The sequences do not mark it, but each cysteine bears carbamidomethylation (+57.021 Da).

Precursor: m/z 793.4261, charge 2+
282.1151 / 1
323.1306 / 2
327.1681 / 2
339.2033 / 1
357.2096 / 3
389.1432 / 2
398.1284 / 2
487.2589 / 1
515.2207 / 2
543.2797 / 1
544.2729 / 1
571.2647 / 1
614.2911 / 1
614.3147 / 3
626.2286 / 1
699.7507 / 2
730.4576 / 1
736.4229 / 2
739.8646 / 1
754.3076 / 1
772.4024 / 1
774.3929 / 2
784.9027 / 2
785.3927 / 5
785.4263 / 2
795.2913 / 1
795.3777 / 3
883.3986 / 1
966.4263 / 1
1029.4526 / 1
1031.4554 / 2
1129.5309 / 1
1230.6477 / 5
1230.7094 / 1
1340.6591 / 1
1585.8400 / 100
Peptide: DKLGEAENGDVVLVK - good, 90%
PTMs: none; Elemental formula: C68H116N18O25; Explained intensity: 71%; Species: Flavobacterium johnsoniae; Observed mass: 1584.838 Da; Order not shown by the fragments: D1-L3, G4-E5, E7-D10, V14-K15
Fragment assignments: 339.2033 b_3-H2O; 357.2096 b_3; 515.2207 b_10²⁺; 543.2797 b_5; 614.2911 b_12²⁺; 614.3147 b_6; 784.9027 prec-NH3²⁺; 1029.4526 b_10; 1340.6591 b_13; 1585.8400 prec

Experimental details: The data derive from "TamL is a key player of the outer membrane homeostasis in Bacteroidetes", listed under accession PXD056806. In terms of species, the sample is from Flavobacterium johnsoniae. Sample details: medium: CYE medium. Protein digestion was performed with trypsin. Instrument used: timsTOF Pro.